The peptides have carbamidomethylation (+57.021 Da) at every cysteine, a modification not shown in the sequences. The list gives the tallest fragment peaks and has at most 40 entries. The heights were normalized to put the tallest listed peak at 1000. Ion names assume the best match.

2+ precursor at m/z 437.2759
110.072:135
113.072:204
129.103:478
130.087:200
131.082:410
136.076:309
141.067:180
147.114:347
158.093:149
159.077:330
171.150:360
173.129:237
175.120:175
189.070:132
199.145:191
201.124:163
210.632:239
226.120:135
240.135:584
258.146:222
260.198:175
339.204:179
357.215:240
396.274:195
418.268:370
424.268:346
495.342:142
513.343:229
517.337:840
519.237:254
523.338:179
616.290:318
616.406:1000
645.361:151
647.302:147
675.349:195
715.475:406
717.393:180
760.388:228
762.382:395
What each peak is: 147.114: y1; 260.198: y2; 418.268: y4; 517.337: y5; 616.406: y6; 715.475: y7; 159.077: b2; 258.146: b3; 357.215: b4; 129.103: y1-H2O; 130.087: y1-NH3; 201.124: y4-NH3++; 141.067: b2-H2O; 240.135: b3-H2O; 339.204: b4-H2O; 131.082: a2; 171.150: internal VV-CO; 199.145: internal VV
Putative peptide: GTVVVGTIK
Confidence: 99%
Modified residues: none
Chemical formula: C39H72N10O12
Theoretical neutral mass: 872.5331 Da
Mass error: +4.7 ppm
Bond coverage: 6 of 8
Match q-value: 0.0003
Source protein: Elongation factor Tu, mitochondrial (mEFTu2, Q7K3V6)
Protein's organism: Drosophila melanogaster
Residues whose order the peaks leave open: G1-T2, G6-T7

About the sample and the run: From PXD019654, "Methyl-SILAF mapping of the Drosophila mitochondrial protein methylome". The sample was sourced from Drosophila melanogaster. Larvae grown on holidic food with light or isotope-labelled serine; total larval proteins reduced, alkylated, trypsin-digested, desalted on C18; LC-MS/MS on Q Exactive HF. Cleaved with trypsin. How were the ions fragmented? By HCD.